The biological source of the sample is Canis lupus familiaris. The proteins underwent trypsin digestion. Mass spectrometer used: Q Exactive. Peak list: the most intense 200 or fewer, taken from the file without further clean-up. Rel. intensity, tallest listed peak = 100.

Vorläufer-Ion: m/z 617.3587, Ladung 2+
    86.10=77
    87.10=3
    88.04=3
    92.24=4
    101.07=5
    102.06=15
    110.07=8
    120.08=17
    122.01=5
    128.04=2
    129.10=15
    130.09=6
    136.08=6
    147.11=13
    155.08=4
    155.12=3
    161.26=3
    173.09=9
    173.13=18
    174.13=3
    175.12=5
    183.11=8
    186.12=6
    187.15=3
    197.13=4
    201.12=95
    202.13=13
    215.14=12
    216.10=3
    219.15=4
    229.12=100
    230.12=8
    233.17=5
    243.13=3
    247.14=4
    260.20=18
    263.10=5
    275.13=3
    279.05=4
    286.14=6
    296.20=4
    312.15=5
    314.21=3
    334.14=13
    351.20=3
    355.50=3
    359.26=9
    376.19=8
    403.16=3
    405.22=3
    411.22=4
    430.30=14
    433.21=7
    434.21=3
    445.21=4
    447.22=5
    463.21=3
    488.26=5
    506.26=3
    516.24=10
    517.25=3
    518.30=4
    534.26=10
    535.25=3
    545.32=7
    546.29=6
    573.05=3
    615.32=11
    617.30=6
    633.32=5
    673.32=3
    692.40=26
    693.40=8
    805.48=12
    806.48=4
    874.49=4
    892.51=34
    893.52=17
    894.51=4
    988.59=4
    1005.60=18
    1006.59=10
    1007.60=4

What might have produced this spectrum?
VEISIFDAVLK
How sure: 99%
Competing matches: nothing close

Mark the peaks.
86.10 immonium L/I, 87.10 immonium L/I isotope, 88.04 immonium D, 102.06 immonium E, 120.08 immonium F, 129.10 y1-H2O, 130.09 y1-NH3, 147.11 y1, 201.12 a2, 202.13 a2 isotope, 215.14 int. EI-CO, 229.12 b2, 230.12 b2 isotope, 243.13 int. EI, 260.20 y2, 263.10 int. FD, 286.14 int. DAV, 314.21 a3, 334.14 int. FDA, 359.26 y3, 376.19 int. IFD, 411.22 b4-H2O, 430.30 y4, 433.21 int. FDAV, 434.21 int. FDAV isotope, 447.22 int. IFDA, 545.32 y5, 692.40 y6, 693.40 y6 isotope, 805.48 y7, 806.48 y7 isotope, 874.49 y8-H2O, 892.51 y8, 893.52 y8 isotope, 894.51 y8 2nd isotope, 1005.60 y9, 1006.59 y9 isotope, 1007.60 y9 2nd isotope

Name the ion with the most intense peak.
The peak at m/z 229.12 is the ion b2, which here means the first 2 residues (VE), charge 1+.

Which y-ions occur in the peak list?
y1, y2, y3, y4, y5, y6, y7, y8 and y9.